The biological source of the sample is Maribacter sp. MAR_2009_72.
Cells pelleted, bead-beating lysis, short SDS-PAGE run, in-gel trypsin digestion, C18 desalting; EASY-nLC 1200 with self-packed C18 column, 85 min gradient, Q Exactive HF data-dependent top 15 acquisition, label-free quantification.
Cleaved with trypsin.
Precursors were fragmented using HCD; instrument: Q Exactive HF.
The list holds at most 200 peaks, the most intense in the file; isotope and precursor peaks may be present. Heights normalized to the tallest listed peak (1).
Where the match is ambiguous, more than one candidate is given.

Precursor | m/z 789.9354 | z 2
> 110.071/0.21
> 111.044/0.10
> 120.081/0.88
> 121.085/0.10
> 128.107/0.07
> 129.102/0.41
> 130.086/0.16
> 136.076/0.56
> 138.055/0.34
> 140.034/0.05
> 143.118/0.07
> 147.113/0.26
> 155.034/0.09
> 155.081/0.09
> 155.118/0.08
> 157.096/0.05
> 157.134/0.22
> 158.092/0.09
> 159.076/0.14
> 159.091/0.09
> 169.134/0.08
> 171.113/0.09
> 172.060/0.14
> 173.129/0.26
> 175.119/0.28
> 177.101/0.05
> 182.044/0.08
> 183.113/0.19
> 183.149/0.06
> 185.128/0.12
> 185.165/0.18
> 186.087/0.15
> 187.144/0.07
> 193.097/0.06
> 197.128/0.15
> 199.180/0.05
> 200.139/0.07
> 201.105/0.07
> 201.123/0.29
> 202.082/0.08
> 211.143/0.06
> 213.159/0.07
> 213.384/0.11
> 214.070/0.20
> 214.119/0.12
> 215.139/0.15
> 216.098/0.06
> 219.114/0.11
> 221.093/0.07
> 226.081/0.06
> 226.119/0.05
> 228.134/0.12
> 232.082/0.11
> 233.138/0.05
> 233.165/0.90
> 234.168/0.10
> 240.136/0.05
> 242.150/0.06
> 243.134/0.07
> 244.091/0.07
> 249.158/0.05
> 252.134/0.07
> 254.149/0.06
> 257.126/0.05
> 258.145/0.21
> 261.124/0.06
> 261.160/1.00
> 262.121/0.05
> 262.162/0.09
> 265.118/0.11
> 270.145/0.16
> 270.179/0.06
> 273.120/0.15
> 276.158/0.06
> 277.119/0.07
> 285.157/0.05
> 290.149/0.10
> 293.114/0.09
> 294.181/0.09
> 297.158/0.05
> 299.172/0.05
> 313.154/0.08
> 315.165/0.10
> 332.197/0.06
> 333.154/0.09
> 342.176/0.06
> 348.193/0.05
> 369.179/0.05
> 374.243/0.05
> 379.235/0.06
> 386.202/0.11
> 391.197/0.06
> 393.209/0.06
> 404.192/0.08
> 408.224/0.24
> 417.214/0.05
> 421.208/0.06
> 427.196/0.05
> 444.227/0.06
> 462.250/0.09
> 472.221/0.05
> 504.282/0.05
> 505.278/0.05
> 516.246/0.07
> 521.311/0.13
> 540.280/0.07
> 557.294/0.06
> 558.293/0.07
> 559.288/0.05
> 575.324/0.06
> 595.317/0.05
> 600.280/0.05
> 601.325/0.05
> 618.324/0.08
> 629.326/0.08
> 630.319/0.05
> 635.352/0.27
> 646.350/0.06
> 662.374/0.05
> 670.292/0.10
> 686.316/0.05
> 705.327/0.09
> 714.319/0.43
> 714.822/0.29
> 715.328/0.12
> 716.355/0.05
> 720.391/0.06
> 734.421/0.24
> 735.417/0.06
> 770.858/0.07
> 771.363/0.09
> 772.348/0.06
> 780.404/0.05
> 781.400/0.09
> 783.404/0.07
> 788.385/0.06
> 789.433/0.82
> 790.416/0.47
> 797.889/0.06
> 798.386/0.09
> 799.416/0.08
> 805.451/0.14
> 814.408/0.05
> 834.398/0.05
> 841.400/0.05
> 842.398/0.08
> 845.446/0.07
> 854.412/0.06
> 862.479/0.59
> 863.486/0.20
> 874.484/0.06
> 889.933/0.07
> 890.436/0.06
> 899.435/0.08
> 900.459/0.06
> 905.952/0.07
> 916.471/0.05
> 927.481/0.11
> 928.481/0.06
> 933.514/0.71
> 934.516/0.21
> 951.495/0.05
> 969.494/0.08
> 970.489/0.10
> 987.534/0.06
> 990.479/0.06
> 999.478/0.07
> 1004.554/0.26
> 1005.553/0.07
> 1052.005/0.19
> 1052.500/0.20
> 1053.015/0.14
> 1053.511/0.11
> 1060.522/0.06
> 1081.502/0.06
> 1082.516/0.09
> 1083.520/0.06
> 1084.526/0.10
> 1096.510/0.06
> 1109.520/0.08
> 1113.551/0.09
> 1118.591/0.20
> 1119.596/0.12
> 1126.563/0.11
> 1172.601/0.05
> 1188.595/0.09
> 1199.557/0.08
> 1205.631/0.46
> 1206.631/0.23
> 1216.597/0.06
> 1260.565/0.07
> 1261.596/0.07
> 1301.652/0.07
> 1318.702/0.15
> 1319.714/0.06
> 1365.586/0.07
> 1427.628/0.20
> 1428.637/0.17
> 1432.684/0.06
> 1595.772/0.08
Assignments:
120.081,F immonium
121.085,F immonium M+1
129.102,y1-H2O
130.086,y1-NH3
143.118,internal AV-CO
147.113,y1
158.092,internal NA-CO
171.113,internal AV
173.129,internal IS-CO
183.113,internal IS-H2O
186.087,internal NA
200.139,internal NL-CO
201.123,internal IS
202.082,internal SN
214.119,internal VN
228.134,internal NL
233.165,a2
234.168,a2 M+1
257.126,internal NAA
261.160,b2
262.162,b2 M+1
273.120,internal SNA
285.157,internal AVN
294.181,y2
297.158,internal ISN-H2O
299.172,internal AGAV
315.165,internal ISN
342.176,internal NLN
348.193,internal FIS
374.243,b3
386.202,internal ISNA
391.197,y3-NH3
408.224,y3
504.282,y4-NH3
521.311,y4
558.293,b5-NH3
575.324,b5
618.324,y5-NH3
629.326,b6-NH3
635.352,y5
646.350,b6
734.421,y6
805.451,y7
845.446,b9
862.479,y8
863.486,y8 M+1
933.514,y9
934.516,y9 M+1
987.534,y10-NH3
1004.554,y10
1005.553,y10 M+1
1118.591,y11
1119.596,y11 M+1
1188.595,y12-NH3
1205.631,y12
1206.631,y12 M+1
1318.702,y13
1319.714,y13 M+1
Top hit: LFISNAAGAVNLNFK (99%)
Modified residues: none
Monoisotopic mass: 1577.8566 Da
Precursor mass error: -0.2 ppm
Share of listed intensity explained: 44%
Cleavages seen: 13 of 14
Observed mass: 1577.856 Da
Order taken from the database: L1-F2
Probably co-isolated: TGVNAFALYDGFNAHQTVSVEK [z=3] - b2 159.076, b3 258.145, y2 276.158, y6 662.374, b10 1052.500, b11 1109.520